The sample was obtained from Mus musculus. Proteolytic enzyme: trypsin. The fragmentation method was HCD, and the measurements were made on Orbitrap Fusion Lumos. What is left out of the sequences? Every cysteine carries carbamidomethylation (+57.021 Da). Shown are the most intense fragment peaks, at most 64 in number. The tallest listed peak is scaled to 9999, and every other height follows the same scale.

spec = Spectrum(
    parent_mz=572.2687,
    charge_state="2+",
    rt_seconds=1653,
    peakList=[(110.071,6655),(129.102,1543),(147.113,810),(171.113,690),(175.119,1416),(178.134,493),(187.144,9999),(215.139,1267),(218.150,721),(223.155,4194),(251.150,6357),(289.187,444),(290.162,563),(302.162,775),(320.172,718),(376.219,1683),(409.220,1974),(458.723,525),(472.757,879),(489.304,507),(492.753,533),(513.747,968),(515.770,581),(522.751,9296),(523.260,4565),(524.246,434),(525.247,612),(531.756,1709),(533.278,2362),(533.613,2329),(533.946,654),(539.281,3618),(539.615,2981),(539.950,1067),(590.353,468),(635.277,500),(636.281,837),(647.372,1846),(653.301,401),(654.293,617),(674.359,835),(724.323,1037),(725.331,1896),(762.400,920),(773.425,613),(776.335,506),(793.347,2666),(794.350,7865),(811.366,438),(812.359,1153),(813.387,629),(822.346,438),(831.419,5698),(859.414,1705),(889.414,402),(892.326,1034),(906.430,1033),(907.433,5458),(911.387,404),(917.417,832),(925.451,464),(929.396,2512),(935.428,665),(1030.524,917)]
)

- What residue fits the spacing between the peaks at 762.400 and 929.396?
  The gap amounts to 166.996; the matching residue is serine (S) with phosphorylation at residue mass 166.998.

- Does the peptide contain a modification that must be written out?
  Yes. Modification(s): phosphorylation on S3.

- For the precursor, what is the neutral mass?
  The m/z less the proton mass (1.00728), all multiplied by 2, is 1142.523 Da.

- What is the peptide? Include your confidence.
  TIS(+79.97)DGTISAAK (99%)

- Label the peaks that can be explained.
  129.102 (y1-H2O); 147.113 (y1); 187.144 (a2); 215.139 (b2); 218.150 (y2); 289.187 (y3); 376.219 (y4); 472.757 (y10-H3PO4^2); 489.304 (y5); 590.353 (y6); 647.372 (y7); 762.400 (y8); 831.419 (y9-H3PO4); 911.387 (y9-H2O); 929.396 (y9)

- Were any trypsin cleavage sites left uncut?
  No missed sites.